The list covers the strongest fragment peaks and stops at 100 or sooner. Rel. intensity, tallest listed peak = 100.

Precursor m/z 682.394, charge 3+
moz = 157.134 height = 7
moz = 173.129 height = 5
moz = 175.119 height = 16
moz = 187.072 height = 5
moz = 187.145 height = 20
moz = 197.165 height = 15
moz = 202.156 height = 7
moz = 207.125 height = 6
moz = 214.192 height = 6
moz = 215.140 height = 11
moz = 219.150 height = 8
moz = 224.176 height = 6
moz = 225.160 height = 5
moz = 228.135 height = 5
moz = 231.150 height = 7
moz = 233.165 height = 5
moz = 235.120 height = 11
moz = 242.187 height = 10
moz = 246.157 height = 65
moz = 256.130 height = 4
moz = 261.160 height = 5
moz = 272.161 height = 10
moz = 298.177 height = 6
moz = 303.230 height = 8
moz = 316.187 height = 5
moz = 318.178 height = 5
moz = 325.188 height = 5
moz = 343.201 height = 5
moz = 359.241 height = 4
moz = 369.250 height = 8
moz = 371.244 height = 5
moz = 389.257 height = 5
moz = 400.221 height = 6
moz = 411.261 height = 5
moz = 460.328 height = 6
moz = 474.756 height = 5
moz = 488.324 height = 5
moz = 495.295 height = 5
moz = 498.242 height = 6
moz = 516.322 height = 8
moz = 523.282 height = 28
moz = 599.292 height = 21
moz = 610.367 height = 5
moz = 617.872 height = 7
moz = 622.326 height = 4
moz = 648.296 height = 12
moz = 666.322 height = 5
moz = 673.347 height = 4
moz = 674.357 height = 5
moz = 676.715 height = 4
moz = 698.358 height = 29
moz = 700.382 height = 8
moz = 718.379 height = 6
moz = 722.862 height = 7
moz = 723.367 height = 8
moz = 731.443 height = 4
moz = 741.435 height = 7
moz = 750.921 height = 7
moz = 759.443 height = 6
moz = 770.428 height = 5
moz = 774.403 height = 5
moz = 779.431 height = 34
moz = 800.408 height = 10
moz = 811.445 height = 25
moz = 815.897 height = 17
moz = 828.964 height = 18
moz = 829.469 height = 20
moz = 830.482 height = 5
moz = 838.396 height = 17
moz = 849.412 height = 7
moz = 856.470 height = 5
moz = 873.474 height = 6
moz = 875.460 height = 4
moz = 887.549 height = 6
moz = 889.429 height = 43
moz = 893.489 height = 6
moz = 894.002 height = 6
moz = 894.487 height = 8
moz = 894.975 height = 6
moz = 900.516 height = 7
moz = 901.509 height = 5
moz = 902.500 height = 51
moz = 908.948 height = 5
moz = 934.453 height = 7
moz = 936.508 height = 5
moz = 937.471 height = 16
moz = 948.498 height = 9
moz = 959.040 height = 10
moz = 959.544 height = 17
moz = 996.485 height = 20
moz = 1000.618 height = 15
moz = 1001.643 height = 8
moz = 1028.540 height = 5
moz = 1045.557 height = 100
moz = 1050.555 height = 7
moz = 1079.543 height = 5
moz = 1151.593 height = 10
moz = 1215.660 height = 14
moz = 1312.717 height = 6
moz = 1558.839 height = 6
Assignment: KIFVGTK(prop)GIPHLVTHDAR [0.90]
PTMs: propionylation on K7 | Calculated mass: 2044.1582 Da | Intensity explained: 56% | Bonds covered: 14 of 17 | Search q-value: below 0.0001 | Neutral mass: 2044.160 Da | Order taken from the database: T6-K7, G8-I9, H15-D16
Fragment ions: [(175.119, "y1+"), (187.072, "int. DA"), (207.125, "int. PH-CO"), (214.192, "a2+"), (224.176, "b2-H2O+"), (225.160, "b2-NH3+"), (233.165, "int. IF-CO"), (235.120, "int. PH"), (242.187, "b2+"), (246.157, "y2+"), (261.160, "int. IF"), (325.188, "int. GTK(prop)-H2O"), (343.201, "int. GTK(prop)"), (371.244, "b3-H2O+"), (389.257, "b3+"), (400.221, "int. GTK(prop)G"), (460.328, "a4+"), (474.756, "y8++"), (488.324, "b4+"), (498.242, "y4+"), (523.282, "y9++"), (599.292, "y5+"), (617.872, "b11++"), (676.715, "prec-NH3+++"), (698.358, "y6+"), (750.921, "y13++"), (770.428, "y14-H2O++"), (779.431, "y14++"), (811.445, "y7+"), (828.964, "y15++"), (829.469, "y15++ isotope"), (893.489, "y16-H2O++"), (900.516, "b16++"), (902.500, "y16++"), (948.498, "y8+"), (959.040, "y17++"), (959.544, "y17++ isotope"), (1000.618, "b9+"), (1045.557, "y9+"), (1215.660, "y11+")]

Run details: Sample species: Homo sapiens. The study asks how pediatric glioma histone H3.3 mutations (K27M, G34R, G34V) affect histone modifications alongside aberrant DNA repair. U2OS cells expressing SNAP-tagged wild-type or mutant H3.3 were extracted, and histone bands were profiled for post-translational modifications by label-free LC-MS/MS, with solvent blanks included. Digestion was done with trypsin. Which instrument and fragmentation? Q Exactive HF and HCD.